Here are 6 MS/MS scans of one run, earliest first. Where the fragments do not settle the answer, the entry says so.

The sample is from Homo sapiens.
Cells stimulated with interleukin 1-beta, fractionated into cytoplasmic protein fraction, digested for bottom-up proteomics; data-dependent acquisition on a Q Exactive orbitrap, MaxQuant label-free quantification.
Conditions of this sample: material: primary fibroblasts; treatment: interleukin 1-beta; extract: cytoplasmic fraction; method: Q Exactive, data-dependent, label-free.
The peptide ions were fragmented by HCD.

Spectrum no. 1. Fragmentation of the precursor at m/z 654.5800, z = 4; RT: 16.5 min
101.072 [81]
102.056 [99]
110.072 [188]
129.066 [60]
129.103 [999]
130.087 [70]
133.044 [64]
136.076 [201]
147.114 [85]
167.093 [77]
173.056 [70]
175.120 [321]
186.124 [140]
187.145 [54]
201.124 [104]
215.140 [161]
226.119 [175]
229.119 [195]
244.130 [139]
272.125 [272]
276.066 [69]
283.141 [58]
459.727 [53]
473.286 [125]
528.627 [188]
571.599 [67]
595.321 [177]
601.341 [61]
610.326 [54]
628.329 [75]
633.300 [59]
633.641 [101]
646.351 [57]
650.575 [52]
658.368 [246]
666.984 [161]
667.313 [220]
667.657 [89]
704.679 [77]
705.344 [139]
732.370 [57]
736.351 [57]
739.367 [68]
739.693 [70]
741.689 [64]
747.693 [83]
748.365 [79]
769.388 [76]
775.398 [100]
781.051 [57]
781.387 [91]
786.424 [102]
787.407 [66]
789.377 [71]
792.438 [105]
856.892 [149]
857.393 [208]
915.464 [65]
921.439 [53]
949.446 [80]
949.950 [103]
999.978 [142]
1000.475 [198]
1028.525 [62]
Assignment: VGNKC(cam)DLEDERVVGKEQGQNLAR selected as M+1, probability 70% / VGN(deam)KC(cam)DLEDERVVGKEQGQNLAR, probability 20%
The 1 Da shift has two readings: isotope or deamidation.
Peak annotations for the leading candidate:
101.07  immonium Q
102.06  immonium E
129.10  a2
133.04  immonium C(cam)
175.12  y1
473.29  y4
528.63  y14³⁺
601.34  y5
658.37  y6
739.37  y19³⁺
769.39  y7-NH3
786.42  y7
792.44  y14²⁺
915.46  y8
1028.53  y18²⁺

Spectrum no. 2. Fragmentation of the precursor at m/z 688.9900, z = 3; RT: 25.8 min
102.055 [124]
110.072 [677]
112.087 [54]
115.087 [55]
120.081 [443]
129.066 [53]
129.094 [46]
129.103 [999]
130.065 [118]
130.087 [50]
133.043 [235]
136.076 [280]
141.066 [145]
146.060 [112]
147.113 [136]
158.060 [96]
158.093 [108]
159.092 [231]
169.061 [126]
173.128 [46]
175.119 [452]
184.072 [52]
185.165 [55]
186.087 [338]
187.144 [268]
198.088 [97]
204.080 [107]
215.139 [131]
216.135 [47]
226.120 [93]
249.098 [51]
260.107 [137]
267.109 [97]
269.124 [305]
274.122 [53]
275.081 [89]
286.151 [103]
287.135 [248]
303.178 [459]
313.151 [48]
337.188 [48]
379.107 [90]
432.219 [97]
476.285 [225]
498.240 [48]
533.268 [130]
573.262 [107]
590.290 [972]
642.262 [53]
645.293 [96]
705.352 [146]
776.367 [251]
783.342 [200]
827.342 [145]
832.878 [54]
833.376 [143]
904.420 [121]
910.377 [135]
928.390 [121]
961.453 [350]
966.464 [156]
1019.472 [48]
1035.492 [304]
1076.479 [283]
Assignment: ANTIVC(cam)NSKDGGAWGTEQR selected as M+1, probability 90%
Mods: carbamidomethylation on C6
Intensity explained: 53%
Bond coverage: 13 of 18
Peak annotations:
102.06  immonium E
112.09  immonium R-NH3
129.07  GA internal
133.04  immonium C(cam)
158.09  a2
159.09  immonium W
169.06  b2-NH3
175.12  y1
186.09  b2
187.14  TI-CO internal
215.14  TI internal
216.14  SK internal
260.11  VC(cam) internal
269.12  b3-H2O
275.08  C(cam)N internal
286.15  y2-NH3
287.14  b3
303.18  y2
432.22  y3
533.27  y4
573.26  y5-NH3
590.29  y5
776.37  y6
783.34  y14²⁺
832.88  y15²⁺
833.38  y15²⁺ iso1
904.42  y8
961.45  y9
1076.48  y10

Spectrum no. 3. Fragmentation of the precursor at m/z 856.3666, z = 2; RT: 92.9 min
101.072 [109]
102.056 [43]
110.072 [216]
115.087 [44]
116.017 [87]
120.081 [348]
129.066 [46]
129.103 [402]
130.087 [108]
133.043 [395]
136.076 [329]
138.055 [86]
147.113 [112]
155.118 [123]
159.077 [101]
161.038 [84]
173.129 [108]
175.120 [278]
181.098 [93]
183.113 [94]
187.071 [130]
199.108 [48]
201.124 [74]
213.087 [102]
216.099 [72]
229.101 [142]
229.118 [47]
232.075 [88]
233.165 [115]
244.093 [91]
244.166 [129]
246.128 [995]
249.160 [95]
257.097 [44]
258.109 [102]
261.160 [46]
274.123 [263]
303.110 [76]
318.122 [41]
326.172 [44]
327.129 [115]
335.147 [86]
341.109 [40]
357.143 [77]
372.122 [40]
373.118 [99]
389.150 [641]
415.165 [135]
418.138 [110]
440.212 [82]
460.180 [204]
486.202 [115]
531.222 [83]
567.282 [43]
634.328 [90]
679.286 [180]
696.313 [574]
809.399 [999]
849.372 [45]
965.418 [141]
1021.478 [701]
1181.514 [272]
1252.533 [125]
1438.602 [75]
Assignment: C(cam)LDAAC(cam)PDLPTYC(cam)R, probability 99%
Mods: carbamidomethylation on C1, carbamidomethylation on C6 and carbamidomethylation on C13
Mass error: +1.3 ppm
Intensity explained: 68%
Bond coverage: 9 of 13
Peak annotations:
133.04  a1
136.08  immonium Y
159.08  DA-CO internal
175.12  y1
181.10  PT-H2O internal
187.07  DA internal
199.11  PT internal
201.12  LD-CO internal
213.09  PD internal
229.12  LD internal
232.08  AC(cam) internal
246.13  a2
258.11  DAA internal
274.12  b2
303.11  AAC(cam) internal
318.12  y2-NH3
326.17  PDL internal
335.15  y2
373.12  C(cam)PD internal
389.15  b3
418.14  DAAC(cam) internal
460.18  b4
486.20  C(cam)PDL internal
531.22  b5
679.29  y5-NH3
696.31  y5
809.40  y6
1021.48  y8
1181.51  y9
1252.53  y10
1438.60  y12

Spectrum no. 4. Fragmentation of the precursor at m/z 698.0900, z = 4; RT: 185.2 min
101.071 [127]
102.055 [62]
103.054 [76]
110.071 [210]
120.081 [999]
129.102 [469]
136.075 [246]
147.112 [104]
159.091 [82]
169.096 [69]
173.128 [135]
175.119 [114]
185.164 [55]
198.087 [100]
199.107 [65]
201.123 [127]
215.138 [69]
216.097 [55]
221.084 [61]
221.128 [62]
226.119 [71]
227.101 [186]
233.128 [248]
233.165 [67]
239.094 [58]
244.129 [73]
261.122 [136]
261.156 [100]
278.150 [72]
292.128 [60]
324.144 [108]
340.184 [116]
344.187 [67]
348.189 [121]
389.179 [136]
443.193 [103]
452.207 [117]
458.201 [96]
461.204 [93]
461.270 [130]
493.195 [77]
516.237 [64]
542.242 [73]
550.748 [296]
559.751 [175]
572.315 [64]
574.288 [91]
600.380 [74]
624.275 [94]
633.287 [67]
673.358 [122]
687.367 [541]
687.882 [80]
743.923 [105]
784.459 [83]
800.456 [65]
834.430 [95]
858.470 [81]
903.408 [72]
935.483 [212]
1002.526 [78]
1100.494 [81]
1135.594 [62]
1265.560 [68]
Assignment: HWHIVDDQSFPYQSITFPELSNK selected as M+1, probability 90%
Mods: none
Intensity explained: 81%
Bond coverage: 16 of 22
Peak annotations:
101.07  immonium Q
102.06  immonium E
110.07  immonium H
120.08  immonium F
129.10  y1-H2O
136.08  immonium Y
147.11  y1
159.09  immonium W
173.13  SI-CO internal
198.09  QS-H2O internal
199.11  PE-CO internal
201.12  SI internal
215.14  IT internal
216.10  QS internal
227.10  PE internal
233.13  PY-CO internal
244.13  y2-NH3
261.12  PY internal
261.16  y2
292.13  YQ internal
324.14  b2
340.18  PEL internal
344.19  y6²⁺
348.19  y3
389.18  PYQ internal
443.19  b3-H2O
452.21  b7²⁺
461.20  b3
461.27  y4
516.24  b8²⁺
550.75  b9-H2O²⁺
559.75  b9²⁺
574.29  b4
624.28  b10-H2O²⁺
633.29  b10²⁺
673.36  b5
687.37  y6
834.43  y7
903.41  b7
935.48  y8
1100.49  b9-H2O
1135.59  y10
1265.56  b10

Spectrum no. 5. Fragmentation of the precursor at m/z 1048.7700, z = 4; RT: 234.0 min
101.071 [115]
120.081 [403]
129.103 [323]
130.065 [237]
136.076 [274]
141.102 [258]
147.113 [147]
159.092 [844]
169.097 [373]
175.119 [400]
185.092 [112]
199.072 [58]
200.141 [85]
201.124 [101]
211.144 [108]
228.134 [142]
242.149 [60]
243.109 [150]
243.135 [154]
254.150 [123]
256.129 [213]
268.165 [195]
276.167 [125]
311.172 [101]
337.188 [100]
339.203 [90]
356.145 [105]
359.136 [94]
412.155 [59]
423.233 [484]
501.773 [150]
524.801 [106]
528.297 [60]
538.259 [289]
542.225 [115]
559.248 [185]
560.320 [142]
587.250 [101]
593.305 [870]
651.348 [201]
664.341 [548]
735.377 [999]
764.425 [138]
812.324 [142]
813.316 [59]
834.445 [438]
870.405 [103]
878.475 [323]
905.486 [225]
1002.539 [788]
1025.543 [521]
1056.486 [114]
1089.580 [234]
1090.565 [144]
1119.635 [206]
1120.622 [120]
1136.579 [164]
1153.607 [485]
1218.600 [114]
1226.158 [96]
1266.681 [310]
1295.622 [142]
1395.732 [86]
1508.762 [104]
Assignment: YQSTTRVKPFIC(cam)TMPMRLDDGWNQIQFNLLDFTR, probability 90%
Mods: carbamidomethylation on C12
Mass error: +0.4 ppm
Intensity explained: 36%
Bond coverage: 11 of 33
Peak annotations:
101.07  immonium Q
120.08  immonium F
136.08  immonium Y
159.09  immonium W
175.12  y1
276.17  y2
359.14  DGW internal
423.23  y3
538.26  y4
651.35  y5
764.43  y6
878.48  y7
1025.54  y8
1136.58  y9-NH3
1153.61  y9
1266.68  y10
1508.76  y12

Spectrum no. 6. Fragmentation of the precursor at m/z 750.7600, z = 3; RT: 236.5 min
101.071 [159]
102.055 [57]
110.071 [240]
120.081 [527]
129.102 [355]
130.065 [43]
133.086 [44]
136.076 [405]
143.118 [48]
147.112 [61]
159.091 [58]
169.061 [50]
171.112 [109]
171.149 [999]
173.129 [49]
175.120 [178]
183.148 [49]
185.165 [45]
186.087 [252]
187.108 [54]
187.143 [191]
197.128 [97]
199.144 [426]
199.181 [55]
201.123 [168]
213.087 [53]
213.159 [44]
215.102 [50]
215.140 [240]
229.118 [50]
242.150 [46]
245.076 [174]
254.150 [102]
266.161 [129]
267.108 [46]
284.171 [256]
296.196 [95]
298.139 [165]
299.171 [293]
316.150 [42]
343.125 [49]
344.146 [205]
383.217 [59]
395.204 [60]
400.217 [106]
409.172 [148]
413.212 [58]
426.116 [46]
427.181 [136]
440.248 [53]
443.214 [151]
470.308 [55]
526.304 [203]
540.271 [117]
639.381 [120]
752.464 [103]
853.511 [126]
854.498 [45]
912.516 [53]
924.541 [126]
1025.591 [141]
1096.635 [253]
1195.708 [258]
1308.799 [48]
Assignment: VVEDVTLGQIVATATLIIEHK selected as M+1, probability 75% / VVEDVTLGQ(deam)IVATATLIIEHK, probability 15%
The 1 Da shift has two readings: isotope or deamidation.
Peak annotations for the leading candidate:
101.07  immonium Q
102.06  immonium E
110.07  immonium H
129.10  y1-H2O
147.11  y1
171.15  a2
199.14  b2
266.16  y2-H2O
284.17  y2
298.14  DVT-H2O internal
299.17  LGQ internal
316.15  DVT internal
344.15  VED internal
395.20  y3-H2O
400.22  TLGQ internal
413.21  y3
443.21  b4
526.30  y4
639.38  y5
752.46  y6
853.51  y7
854.50  y16²⁺
924.54  y8
1025.59  y9
1096.64  y10
1195.71  y11
1308.80  y12